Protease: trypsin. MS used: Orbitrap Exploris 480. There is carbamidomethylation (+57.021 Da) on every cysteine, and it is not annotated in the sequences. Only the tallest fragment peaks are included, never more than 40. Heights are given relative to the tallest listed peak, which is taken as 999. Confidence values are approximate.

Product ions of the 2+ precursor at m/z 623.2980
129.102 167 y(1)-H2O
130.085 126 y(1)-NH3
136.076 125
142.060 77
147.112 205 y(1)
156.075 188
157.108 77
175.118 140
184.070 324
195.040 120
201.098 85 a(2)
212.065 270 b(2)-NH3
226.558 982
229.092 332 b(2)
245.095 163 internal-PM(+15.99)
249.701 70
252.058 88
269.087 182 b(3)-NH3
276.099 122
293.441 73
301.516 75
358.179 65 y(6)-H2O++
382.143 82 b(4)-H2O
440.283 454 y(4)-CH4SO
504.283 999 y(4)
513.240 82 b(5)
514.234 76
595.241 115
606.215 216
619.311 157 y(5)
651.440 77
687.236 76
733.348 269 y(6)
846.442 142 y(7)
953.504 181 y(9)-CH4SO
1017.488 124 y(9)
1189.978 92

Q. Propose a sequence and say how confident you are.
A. NNGNLNDPM(+15.99)IK - firm